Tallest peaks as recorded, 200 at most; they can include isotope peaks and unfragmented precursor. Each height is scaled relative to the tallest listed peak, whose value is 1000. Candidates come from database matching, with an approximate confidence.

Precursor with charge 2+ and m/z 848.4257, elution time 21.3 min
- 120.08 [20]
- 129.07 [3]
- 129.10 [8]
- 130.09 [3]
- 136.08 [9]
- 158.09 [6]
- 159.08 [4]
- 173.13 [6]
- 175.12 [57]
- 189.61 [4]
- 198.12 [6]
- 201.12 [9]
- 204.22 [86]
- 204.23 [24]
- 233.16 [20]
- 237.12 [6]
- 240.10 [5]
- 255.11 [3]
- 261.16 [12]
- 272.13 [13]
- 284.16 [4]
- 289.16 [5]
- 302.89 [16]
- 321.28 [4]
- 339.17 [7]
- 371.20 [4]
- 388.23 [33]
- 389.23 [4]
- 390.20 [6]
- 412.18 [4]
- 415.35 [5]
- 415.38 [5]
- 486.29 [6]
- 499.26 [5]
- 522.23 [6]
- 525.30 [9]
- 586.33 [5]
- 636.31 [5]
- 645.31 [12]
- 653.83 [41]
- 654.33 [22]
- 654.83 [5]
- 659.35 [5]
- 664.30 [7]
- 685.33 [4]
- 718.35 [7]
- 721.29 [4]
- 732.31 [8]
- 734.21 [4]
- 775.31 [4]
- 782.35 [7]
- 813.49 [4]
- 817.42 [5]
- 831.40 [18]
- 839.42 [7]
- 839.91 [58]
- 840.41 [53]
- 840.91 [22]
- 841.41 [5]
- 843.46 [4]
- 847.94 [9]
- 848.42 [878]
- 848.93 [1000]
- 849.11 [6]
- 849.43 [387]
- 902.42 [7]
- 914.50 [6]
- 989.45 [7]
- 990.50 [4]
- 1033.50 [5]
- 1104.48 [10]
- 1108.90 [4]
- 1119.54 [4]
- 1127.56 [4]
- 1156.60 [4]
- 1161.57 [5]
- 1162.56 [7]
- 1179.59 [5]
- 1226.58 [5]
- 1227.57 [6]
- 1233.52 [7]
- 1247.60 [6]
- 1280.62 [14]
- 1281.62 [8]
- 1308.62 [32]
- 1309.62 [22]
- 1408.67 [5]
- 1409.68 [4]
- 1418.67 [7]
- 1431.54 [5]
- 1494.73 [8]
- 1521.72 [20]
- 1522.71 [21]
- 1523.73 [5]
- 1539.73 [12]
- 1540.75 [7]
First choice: FLEQQNAALAAEVNR + a sodium ion in place of a proton (+21.982 Da) (site open) [0.90]
From protein: Desmin (Des, P31001) | Position in protein: 127-141
Assignments: F immonium at 120.08 | y1-17 at 158.09 | y1 at 175.12 | a2 at 233.16 | b2 at 261.16 | y2-17 at 272.13 | y2 at 289.16 | y3-17 at 371.20 | y3 at 388.23 | y3 isotope at 389.23 | b3 at 412.18 | y4-18 at 499.26 | b4-18 at 522.23 | y6 at 659.35 | y13^2+ at 718.35 | b6 at 782.35 | precursor-18^2+ at 839.42 | precursor-17^2+ at 839.91 | precursor-17^2+ isotope at 840.41 | precursor-17^2+ 2nd isotope at 840.91 | precursor-17^2+ 3rd isotope at 841.41 | y8 at 843.46 | precursor^2+ at 848.42 | precursor^2+ isotope at 848.93 | precursor^2+ 2nd isotope at 849.43 | y9 at 914.50 | y11 at 1156.60 | b11-18 at 1161.57 | b11-17 at 1162.56 | a12 at 1280.62 | a12 isotope at 1281.62 | b12 at 1308.62 | b12 isotope at 1309.62 | y13-17 at 1418.67 | b14 at 1521.72 | b14 isotope at 1522.71

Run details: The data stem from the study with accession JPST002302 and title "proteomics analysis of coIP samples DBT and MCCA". organism=Mus musculus. Sample details: genotype: wild type; treatment: IgG control pull-down. Protease for the digest: trypsin. Run on Q Exactive, fragmented with HCD.